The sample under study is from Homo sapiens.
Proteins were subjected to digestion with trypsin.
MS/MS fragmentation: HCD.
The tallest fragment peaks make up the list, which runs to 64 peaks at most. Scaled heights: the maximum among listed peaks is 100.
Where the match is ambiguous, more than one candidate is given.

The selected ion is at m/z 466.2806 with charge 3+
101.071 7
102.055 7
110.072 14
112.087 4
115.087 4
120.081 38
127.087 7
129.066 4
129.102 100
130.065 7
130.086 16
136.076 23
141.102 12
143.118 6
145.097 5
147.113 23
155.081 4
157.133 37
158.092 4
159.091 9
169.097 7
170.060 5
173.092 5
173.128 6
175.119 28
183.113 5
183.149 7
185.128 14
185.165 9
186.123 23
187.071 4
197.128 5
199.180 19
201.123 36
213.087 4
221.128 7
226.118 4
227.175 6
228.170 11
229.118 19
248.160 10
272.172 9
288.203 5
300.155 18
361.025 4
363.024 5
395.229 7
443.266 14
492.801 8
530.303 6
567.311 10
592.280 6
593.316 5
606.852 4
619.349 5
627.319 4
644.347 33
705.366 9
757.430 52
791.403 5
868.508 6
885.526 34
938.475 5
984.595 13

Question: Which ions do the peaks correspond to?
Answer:
immonium Q	101.071
immonium R-NH3	112.087
a2	157.133
y1-NH3	158.092
y1	175.119
b2	185.128
y2	288.203
b3	300.155
b4-H2O	395.229
y7++	443.266
y8++	492.801
y4	530.303
y10++	606.852
y5-NH3	627.319
y5	644.347
y6	757.430
y7	885.526
y8	984.595

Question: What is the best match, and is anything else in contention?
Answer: LADIVKINNQLR
Chance of being right: 99%